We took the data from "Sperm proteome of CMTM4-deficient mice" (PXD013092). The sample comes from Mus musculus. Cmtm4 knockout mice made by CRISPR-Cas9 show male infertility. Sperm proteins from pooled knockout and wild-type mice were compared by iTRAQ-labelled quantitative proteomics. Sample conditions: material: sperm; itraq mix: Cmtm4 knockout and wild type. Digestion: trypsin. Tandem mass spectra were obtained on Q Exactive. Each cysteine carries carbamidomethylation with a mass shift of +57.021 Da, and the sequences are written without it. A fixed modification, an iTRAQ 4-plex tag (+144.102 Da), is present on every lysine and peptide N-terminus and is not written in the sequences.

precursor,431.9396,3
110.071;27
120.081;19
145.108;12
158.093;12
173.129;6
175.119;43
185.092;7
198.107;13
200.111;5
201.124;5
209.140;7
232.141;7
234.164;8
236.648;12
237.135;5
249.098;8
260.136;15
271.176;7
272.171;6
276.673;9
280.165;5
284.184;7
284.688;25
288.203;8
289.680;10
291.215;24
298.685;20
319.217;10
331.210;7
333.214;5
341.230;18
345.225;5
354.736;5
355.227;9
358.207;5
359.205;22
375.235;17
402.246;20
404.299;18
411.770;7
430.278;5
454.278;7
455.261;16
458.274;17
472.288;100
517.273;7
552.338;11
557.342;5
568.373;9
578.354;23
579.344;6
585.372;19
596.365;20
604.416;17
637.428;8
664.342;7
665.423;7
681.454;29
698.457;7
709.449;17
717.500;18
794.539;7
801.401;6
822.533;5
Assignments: y1 at 175.119, y2 at 288.203, y3 at 375.235, y4 at 472.288, y4^2+ at 236.648, y5 at 585.372, y6 at 698.457, b4 at 596.365, b4^2+ at 298.685, b5 at 709.449, b5^2+ at 355.227, b6 at 822.533, b6^2+ at 411.770, y1-NH3 at 158.093, y2-NH3 at 271.176, y3-NH3 at 358.207, y4-H2O at 454.278, y4-NH3 at 455.261, y5-H2O^2+ at 284.184, b4-H2O at 578.354, b4-H2O^2+ at 289.680, a4 at 568.373, a5 at 681.454, a6 at 794.539, SL-CO internal at 173.129, PS internal at 185.092, SL internal at 201.124, tag ion at 145.108
Top candidate: RPPTILPSLR - 0.99
Formula: C56[13C]3H104N17[15N]O14
Theoretical neutral mass: 1292.8050 Da
Error: -6.2 ppm
Matched intensity: 52%
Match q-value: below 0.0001
Organism: Mus musculus
Neutral mass: 1292.797 Da
Order not shown by the fragments: R1-T4